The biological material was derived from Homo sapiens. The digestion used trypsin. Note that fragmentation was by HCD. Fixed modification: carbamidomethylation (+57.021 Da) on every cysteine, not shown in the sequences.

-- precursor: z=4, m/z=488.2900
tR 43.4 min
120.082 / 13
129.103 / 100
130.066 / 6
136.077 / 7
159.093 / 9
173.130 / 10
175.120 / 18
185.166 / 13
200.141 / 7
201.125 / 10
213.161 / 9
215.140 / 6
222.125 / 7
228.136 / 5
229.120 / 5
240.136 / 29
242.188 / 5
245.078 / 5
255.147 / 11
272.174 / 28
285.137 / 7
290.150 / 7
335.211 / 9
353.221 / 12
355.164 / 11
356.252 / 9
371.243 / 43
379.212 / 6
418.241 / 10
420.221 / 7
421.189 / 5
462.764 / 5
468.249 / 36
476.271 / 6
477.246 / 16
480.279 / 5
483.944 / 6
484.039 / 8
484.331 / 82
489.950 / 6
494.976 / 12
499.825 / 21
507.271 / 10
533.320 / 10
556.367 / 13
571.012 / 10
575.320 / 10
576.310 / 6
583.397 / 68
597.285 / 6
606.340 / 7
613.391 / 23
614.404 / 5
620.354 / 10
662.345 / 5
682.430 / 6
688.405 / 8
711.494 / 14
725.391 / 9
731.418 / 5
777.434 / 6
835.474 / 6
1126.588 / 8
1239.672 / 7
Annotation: 175.120 y1 +R, 272.174 y2 +P, 371.243 y3 +V, 484.331 y4 +I, 583.397 y5 +V, 711.494 y6 +K, 356.252 y6++, 499.825 y9++ +SSI, 556.367 y10++ +L, 613.391 y11++ +N, 494.976 y13+++ +EK, 533.320 y14+++ +D, 571.012 y15+++ +I, 240.136 b2 +(-17.03)-QK, 353.221 b3 +I, 468.249 b4 +D, 725.391 b6 +EK, 420.221 b7++ +N, 1126.588 b10 +LSS, 1239.672 b11 +I, 255.147 y2-NH3, 222.125 b2-H2O, 335.211 b3-H2O, 484.039 precursor-NH3++++, 173.130 LS-CO internal, 185.166 VI-CO internal, 200.141 NL-CO internal, 201.125 LS internal, 213.161 VI internal, 228.136 NL internal, 229.120 ID internal, 242.188 KI internal, 245.078 DE internal
Interpretation: (-17.03)-QKIDEKNLSSIKVIVPR (prob. 99%)
Calculated monoisotopic mass: 1949.1310 Da
Intensity explained: 64%
Species: Homo sapiens
Neutral mass: 1949.131 Da
Order not fixed by the main ion series: Q1-K2, E5-K6